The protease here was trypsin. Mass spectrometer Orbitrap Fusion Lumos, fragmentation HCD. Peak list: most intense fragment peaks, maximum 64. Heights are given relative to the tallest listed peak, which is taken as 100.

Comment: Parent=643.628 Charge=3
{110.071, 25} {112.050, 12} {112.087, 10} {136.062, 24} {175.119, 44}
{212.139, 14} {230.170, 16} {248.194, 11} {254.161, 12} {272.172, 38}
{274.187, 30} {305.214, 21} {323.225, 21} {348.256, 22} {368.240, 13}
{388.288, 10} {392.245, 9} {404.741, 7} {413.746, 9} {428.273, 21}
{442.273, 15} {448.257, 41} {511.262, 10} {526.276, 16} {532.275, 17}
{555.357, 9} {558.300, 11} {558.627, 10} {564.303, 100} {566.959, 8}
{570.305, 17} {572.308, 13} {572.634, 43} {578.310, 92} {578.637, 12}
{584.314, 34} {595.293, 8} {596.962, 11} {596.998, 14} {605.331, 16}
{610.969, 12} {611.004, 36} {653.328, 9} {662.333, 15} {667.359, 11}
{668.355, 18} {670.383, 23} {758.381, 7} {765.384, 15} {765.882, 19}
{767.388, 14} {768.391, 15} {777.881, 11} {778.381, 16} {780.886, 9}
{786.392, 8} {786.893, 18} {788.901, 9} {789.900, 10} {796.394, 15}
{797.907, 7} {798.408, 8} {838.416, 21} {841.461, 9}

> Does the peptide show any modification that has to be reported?
Yes. What should be reported: a TMTpro tag on the N-terminus, phosphorylation on S5 and phosphorylation on S8.

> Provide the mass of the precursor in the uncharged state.
1927.862 Da, i.e. (m/z − 1.00728) × 3.

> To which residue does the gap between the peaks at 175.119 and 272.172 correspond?
With a residue mass of 97.053, proline (P) matches the gap of 97.053.

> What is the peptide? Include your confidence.
[TMTpro]-HLDRS[Phospho]PES[Phospho]DRPR
Estimated confidence: secure
Next best: none

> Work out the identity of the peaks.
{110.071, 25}[imm. H] {112.050, 12}[unassigned] {112.087, 10}[imm. R-NH3] {136.062, 24}[unassigned] {175.119, 44}[y1]
{212.139, 14}[unassigned] {230.170, 16}[unassigned] {248.194, 11}[unassigned] {254.161, 12}[y2-H2O] {272.172, 38}[y2]
{274.187, 30}[unassigned] {305.214, 21}[whole tag] {323.225, 21}[unassigned] {348.256, 22}[unassigned] {368.240, 13}[unassigned]
{388.288, 10}[unassigned] {392.245, 9}[unassigned] {404.741, 7}[b4-H2O 2+] {413.746, 9}[b4 2+] {428.273, 21}[y3]
{442.273, 15}[b1] {448.257, 41}[b5-H3PO4 2+] {511.262, 10}[unassigned] {526.276, 16}[y4-NH3] {532.275, 17}[unassigned]
{555.357, 9}[b2] {558.300, 11}[unassigned] {558.627, 10}[unassigned] {564.303, 100}[unassigned] {566.959, 8}[unassigned]
{570.305, 17}[unassigned] {572.308, 13}[unassigned] {572.634, 43}[unassigned] {578.310, 92}[unassigned] {578.637, 12}[unassigned]
{584.314, 34}[unassigned] {595.293, 8}[unassigned] {596.962, 11}[unassigned] {596.998, 14}[unassigned] {605.331, 16}[unassigned]
{610.969, 12}[prec-H3PO4 3+] {611.004, 36}[unassigned] {653.328, 9}[unassigned] {662.333, 15}[unassigned] {667.359, 11}[unassigned]
{668.355, 18}[unassigned] {670.383, 23}[b3] {758.381, 7}[unassigned] {765.384, 15}[unassigned] {765.882, 19}[unassigned]
{767.388, 14}[unassigned] {768.391, 15}[unassigned] {777.881, 11}[unassigned] {778.381, 16}[unassigned] {780.886, 9}[unassigned]
{786.392, 8}[unassigned] {786.893, 18}[unassigned] {788.901, 9}[unassigned] {789.900, 10}[unassigned] {796.394, 15}[unassigned]
{797.907, 7}[unassigned] {798.408, 8}[unassigned] {838.416, 21}[y7-H3PO4] {841.461, 9}[unassigned]

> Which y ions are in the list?
y1, y2 and y3.